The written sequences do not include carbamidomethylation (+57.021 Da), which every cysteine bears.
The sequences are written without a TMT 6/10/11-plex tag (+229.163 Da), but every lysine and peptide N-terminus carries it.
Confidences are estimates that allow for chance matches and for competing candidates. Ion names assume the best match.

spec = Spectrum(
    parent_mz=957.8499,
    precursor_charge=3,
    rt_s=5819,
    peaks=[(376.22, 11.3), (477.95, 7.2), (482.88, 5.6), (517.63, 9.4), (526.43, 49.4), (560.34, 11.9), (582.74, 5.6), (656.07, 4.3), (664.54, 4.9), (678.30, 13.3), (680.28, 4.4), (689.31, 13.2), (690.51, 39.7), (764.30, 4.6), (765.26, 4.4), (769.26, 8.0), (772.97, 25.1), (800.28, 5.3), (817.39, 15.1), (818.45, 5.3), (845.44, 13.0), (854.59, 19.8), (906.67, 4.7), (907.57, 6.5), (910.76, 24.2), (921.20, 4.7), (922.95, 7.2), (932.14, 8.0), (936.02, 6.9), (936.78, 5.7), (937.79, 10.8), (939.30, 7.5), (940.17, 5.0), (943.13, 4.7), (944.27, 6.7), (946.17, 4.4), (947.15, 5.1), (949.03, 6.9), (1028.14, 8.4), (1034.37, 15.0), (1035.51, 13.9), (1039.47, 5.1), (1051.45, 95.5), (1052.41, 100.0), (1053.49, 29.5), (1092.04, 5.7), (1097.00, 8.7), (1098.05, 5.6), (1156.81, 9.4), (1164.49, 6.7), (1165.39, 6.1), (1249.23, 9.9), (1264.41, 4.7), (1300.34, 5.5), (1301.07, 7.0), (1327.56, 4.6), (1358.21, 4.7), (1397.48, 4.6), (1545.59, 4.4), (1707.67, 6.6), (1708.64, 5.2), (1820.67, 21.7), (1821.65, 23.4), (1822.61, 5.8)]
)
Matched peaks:
mz,ion
376.22,y1 +K
560.34,y3 +AL
689.31,y4 +E
817.39,y5 +Q
1051.45,y7 +PH
526.43,y7²⁺
1164.49,y8 +I
582.74,y8²⁺
1327.56,y9 +Y
678.30,b4
939.30,b7 +SSS
1052.41,b8 +L
1397.48,b11 +PTF
772.97,b12²⁺ +F
1707.67,b13 +Y
854.59,b13²⁺
1028.14,b16²⁺ +IPH
1092.04,b17²⁺ +Q
1156.81,b18²⁺ +E
800.28,y5-NH3
690.51,b11-H2O²⁺
845.44,b13-H2O²⁺
910.76,b14²⁺ or y13²⁺
818.45,y5+i
940.17,b7+i
1053.49,b8+i
1165.39,y8+i
1708.64,b13+i
Best hit: DSFVSSSLPTFFYIPHQEALK
Assignment confidence: confident
Also possible: none
Modifications: only the fixed ones; Theoretical neutral mass: 2870.5260 Da; Error: +0.6 ppm; Bonds covered: 11 of 20; Protein: Unconventional myosin-IXa (Myo9a, Q8C170); Protein positions: 1419-1439; Precursor neutral mass: 2870.528 Da; Order not shown by the fragments: D1-V4, P9-F11, P15-H16, A19-L20

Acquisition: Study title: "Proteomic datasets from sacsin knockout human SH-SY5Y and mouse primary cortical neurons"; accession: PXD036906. Species: Mus musculus. The sample was digested using trypsin. MS2 fragmentation method: CID. The fragment scans are low resolution (about ±0.5 m/z).